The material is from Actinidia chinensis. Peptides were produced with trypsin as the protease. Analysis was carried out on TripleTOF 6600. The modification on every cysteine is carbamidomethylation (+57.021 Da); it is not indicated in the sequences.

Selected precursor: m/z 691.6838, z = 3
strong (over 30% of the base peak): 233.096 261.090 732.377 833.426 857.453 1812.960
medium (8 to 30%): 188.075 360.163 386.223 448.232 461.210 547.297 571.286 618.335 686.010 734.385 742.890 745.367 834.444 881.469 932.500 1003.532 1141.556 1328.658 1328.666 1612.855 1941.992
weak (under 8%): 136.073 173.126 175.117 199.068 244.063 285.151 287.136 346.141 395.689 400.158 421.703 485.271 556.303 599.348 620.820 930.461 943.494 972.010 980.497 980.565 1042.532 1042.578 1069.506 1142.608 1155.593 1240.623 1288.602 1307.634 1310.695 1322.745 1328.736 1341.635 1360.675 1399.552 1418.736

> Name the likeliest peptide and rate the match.
MEVTQRPPMAVTNAVSWR
ID confidence: 99%
Alternatives: none found

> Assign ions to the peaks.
{"1812.96": "y16", "857.45": "y15 2+", "261.09": "b2", "833.43": "y7", "732.38": "y6", "233.10": "a2", "1612.86": "y14", "547.30": "y4", "360.16": "b3", "1941.99": "y17", "686.01": "p-NH3 3+", "618.34": "y5", "745.37": "b6", "932.50": "y8", "1003.53": "y9", "1141.56": "b10", "571.29": "b10 2+", "448.23": "y3", "1328.67": "y12", "461.21": "b4", "734.39": "y13-NH3 2+", "742.89": "y13 2+", "175.12": "y1", "620.82": "b11 2+", "1240.62": "b11", "287.14": "internal TNA"}

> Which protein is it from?
AP-1 complex subunit mu-2 like (CEY00_Acc18107, A0A2R6QGK4), residues 145 to 162 (not unique: other genes encoding it, 1).

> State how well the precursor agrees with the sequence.
Since the calculated m/z is 691.6838, the error works out to 0.0 ppm.